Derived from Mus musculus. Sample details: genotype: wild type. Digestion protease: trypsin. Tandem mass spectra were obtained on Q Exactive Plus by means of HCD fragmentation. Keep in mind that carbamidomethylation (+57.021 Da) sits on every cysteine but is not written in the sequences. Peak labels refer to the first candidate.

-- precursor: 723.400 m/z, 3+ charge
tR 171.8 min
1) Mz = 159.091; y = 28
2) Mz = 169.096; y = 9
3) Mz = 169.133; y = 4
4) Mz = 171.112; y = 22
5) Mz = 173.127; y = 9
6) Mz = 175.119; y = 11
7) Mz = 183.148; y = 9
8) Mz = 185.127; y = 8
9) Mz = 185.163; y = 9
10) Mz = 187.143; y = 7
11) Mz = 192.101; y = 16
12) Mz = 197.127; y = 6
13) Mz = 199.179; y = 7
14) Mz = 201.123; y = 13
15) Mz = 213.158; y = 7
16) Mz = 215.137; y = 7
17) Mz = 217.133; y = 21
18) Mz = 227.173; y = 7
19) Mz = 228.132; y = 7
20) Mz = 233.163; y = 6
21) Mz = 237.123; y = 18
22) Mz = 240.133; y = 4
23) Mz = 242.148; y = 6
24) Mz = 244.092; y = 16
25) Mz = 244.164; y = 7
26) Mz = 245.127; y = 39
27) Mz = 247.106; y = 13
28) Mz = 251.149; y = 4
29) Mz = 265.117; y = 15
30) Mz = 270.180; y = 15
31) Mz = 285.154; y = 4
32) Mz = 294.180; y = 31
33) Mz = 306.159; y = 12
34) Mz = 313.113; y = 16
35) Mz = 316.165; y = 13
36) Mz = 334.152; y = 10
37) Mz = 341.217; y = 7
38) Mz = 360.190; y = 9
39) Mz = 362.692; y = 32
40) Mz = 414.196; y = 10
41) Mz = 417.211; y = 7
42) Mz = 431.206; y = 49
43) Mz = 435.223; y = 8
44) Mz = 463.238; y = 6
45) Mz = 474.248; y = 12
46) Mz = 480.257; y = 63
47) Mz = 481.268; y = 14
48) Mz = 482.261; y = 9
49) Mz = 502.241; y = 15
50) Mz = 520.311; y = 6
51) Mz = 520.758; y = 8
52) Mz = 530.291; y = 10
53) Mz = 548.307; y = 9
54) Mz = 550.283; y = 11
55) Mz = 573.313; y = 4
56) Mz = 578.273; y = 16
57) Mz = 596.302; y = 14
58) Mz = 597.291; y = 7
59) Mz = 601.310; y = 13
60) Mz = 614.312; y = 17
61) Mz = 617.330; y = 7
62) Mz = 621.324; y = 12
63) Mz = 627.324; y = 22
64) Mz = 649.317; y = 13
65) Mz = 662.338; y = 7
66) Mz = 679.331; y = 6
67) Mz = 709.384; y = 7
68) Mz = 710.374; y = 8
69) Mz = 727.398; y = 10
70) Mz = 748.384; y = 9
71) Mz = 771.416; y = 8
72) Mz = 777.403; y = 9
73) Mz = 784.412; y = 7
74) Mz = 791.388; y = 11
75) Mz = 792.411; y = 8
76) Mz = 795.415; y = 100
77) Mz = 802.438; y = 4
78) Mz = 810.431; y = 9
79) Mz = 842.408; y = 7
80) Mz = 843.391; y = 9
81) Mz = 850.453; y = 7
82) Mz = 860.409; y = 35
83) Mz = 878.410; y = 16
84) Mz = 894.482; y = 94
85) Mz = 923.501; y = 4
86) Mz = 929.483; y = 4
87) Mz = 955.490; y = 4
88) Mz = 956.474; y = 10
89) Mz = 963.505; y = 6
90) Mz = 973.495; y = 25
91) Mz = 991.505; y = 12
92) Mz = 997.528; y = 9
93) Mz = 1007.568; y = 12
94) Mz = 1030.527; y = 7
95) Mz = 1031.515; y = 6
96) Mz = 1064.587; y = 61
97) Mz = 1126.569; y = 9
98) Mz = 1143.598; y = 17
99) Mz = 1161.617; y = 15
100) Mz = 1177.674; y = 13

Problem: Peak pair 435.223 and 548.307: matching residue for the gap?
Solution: The spacing comes out at 113.084. That corresponds to leucine or isoleucine (L/I), residue mass 113.084.

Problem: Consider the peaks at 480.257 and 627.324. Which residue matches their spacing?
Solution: The difference is 147.067, which corresponds to phenylalanine (F), residue mass 147.068.

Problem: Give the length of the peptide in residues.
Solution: Residue count: 19.

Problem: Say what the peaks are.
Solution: 294.18 (y2) | 480.26 (y3) | 627.32 (y4) | 362.69 (y5^2) | 795.42 (y6) | 894.48 (y7) | 1007.57 (y8) | 1064.59 (y9) | 1177.67 (y10) | 265.12 (b2) | 435.22 (b4) | 548.31 (b5) | 791.39 (b7) | 991.51 (b9) | 1161.62 (b11) | 247.11 (b2-H2O) | 360.19 (b3-H2O) | 417.21 (b4-H2O) | 530.29 (b5-H2O) | 860.41 (b8-H2O) | 973.50 (b9-H2O) | 1143.60 (b11-H2O) | 237.12 (a2) | 520.31 (a5) | 963.51 (a9) | 169.10 (internal AP) | 171.11 (internal IG) | 173.13 (internal SL-CO) | 185.16 (internal IV-CO) | 187.14 (internal TI-CO) | 197.13 (internal TI-H2O) | 199.18 (internal LL-CO) | 201.12 (internal SL) | 213.16 (internal IV) | 215.14 (internal TI) | 217.13 (internal PF-CO) | 227.17 (internal LL) | 228.13 (internal LN) | 244.09 (internal NE) | 245.13 (internal PF) | 270.18 (internal GIV) | 285.15 (internal GLN) | 306.16 (internal FW-CO) | 316.17 (internal APF) | 334.15 (internal FW) | 341.22 (internal GIVA) | 414.20 (internal GLNE) | 431.21 (internal PFW) | 502.24 (internal APFW) | 578.27 (internal PFWF) | 159.09 (Imm-W)

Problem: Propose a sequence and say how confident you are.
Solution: YTIGLNESLLGIVAPFWFK, probability 0.99

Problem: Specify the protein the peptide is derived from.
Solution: Enoyl-CoA delta isomerase 1, mitochondrial (Eci1, P42125), residues 159 to 177.

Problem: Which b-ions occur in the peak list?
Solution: b2, b4, b5, b7, b9 and b11.

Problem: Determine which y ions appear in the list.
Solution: y2, y3, y4, y5, y6, y7, y8, y9 and y10.

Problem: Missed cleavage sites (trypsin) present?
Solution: Zero missed sites.